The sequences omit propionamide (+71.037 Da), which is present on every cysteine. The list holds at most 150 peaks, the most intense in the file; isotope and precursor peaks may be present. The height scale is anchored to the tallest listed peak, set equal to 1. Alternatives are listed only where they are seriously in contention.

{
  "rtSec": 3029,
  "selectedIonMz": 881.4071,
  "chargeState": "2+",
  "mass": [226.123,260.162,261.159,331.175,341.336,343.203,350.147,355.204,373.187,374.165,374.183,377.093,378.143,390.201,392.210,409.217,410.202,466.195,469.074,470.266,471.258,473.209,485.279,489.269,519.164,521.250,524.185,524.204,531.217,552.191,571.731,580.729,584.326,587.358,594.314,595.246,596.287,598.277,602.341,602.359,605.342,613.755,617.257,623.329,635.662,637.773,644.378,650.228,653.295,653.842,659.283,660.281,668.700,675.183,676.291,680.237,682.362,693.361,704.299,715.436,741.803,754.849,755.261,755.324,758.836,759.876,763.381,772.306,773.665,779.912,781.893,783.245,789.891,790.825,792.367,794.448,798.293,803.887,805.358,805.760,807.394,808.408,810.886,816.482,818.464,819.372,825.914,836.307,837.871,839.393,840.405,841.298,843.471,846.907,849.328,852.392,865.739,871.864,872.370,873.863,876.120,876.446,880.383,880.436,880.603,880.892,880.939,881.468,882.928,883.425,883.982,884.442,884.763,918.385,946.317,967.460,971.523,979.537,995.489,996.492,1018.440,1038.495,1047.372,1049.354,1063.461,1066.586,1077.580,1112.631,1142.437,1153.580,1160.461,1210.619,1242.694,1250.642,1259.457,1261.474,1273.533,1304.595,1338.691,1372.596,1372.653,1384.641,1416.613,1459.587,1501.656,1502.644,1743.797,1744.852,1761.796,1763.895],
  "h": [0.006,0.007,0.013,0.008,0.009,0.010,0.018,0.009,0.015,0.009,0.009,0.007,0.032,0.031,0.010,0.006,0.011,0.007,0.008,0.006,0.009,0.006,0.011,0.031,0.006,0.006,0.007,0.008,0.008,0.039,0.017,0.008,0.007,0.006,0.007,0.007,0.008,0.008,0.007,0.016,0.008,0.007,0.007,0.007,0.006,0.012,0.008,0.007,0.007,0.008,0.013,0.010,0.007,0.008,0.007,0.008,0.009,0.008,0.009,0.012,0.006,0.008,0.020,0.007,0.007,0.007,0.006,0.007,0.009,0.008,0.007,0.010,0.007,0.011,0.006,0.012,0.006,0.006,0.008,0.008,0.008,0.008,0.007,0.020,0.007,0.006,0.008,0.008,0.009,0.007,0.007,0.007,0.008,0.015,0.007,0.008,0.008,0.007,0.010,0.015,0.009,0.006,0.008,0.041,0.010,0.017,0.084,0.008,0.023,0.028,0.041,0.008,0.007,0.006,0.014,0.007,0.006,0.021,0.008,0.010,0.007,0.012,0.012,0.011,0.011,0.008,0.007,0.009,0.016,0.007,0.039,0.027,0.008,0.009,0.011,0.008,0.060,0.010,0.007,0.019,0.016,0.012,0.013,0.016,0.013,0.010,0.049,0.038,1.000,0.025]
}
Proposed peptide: [Gln->pyro-Glu]-QEHCGCYTLLVENK (prob. 0.99)
Modified residues: cyclisation to pyroglutamate on the N-terminus; Molecular formula: C75H116N20O25S2; Error: +7.6 ppm; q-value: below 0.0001; Source protein: Myosin light chain kinase, smooth muscle (MYLK, Q15746); Organism: Homo sapiens; Precursor neutral mass: 1760.800 Da; Stretches of unproven order: Q1-H3, N13-K14
Assigned peaks: y2 (261.16), y3 (390.20), y4 (489.27), y5 (602.36), y6 (715.44), y7 (816.48), y8 (979.54), y9 (1153.58), y10 (1210.62), y11 (1384.64), b3 (378.14), b4 (552.19), b6 (783.25), b7 (946.32), b8 (1047.37), b8^2 (524.19), b9 (1160.46), b9^2 (580.73), b10 (1273.53), b11 (1372.60), b12 (1501.66), y4-18 (471.26), b9-18 (1142.44), b9-18^2 (571.73), a3 (350.15), a6 (755.26), precursor (1761.80)

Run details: The analysed material came from Homo sapiens. Conditions of this sample: material: cerebral cortex; clinical group: Alzheimer disease; extract: sarkosyl-insoluble fraction. Proteolysis was carried out with trypsin. The mass spectrometer used for acquisition was timsTOF Pro.